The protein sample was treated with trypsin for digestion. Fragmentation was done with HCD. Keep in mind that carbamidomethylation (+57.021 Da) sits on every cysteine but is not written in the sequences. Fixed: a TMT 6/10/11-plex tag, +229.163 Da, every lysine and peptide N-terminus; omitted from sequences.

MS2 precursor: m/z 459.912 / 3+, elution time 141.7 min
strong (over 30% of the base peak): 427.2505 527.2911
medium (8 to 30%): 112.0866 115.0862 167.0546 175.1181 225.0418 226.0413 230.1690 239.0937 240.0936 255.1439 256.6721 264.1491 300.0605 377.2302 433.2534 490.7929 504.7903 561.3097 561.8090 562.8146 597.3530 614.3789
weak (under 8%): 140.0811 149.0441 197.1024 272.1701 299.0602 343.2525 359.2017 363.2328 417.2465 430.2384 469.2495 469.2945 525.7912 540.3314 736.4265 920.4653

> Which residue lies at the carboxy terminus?
Arginine (R)

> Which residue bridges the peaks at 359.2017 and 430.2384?
Delta = 71.0367; match: alanine (A) (residue mass 71.0371).

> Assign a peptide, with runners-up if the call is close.
IGS[Phospho]AGRPASPR (0.99)

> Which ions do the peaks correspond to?
  112.0866 Imm-R-NH3
  175.1181 y_1
  230.1690 intact tag
  255.1439 y_2-NH3
  264.1491 y_5^2
  272.1701 y_2
  343.2525 b_1
  359.2017 y_3
  377.2302 b_6-H3PO4^2
  427.2505 p-H3PO4^3
  430.2384 y_4
  469.2495 y_10-H3PO4^2
  469.2945 b_3-H3PO4
  504.7903 b_9-H3PO4^2
  527.2911 y_5
  540.3314 b_4-H3PO4
  597.3530 b_5-H3PO4

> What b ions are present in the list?
b1.

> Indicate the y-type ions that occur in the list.
y1, y2, y3, y4 and y5.

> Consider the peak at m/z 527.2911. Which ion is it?
For m/z 527.2911, the assignment is y_5: the last 5 residues (PASPR), charge 1+.

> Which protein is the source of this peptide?
Calcium-transporting ATPase (CHLRE_02g145100v5, A0A2K3E3U6), residues 1141 to 1151.